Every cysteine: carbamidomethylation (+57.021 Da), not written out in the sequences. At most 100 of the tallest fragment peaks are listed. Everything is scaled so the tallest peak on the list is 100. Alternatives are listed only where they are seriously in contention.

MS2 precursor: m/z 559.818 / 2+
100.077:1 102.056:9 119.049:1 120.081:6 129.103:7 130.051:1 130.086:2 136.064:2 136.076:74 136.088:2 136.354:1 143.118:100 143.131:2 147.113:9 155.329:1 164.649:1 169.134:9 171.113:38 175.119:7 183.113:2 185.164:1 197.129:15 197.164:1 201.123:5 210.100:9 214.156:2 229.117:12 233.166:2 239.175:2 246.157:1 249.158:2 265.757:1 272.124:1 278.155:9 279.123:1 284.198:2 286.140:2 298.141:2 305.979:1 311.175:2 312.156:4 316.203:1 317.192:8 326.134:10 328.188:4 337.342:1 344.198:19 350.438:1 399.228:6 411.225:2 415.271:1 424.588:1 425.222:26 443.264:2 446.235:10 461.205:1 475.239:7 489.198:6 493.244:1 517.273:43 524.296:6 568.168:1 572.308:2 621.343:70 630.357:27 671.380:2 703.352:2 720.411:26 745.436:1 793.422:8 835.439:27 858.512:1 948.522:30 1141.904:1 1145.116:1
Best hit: AVLDVPVFMK
Conf.: 0.99
Competing matches: nothing close
Explained intensity: 62% | Bonds covered: 7 of 9 | Order not shown by the fragments: A1-V2, P6-V7
Marked peaks: y1 at 147.113; y2 at 278.155; y3 at 425.222; y5 at 621.343; y5++ at 311.175; y6 at 720.411; y7 at 835.439; y8 at 948.522; b2 at 171.113; b3 at 284.198; b4 at 399.228; y1-H2O at 129.103; y1-NH3 at 130.086; a2 at 143.118; int. VP-CO at 169.134; int. VP at 197.129; int. LD-CO at 201.123; int. LD at 229.117; int. DVP at 312.156; int. VLD at 328.188; int. PVF at 344.198; int. DVPV at 411.225; int. VPVF at 443.264; int. PVFM at 475.239; F immonium at 120.081

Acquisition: Organism of origin: Clostridioides difficile 630. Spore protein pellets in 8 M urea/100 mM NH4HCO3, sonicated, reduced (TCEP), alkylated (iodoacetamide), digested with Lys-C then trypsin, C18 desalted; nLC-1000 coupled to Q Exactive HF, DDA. Recorded for this sample: strain: 630; material: spores; extract: total spore proteins, urea 8 M. Digestion was done with trypsin. The instrument was Q Exactive HF, and the fragmentation method was HCD.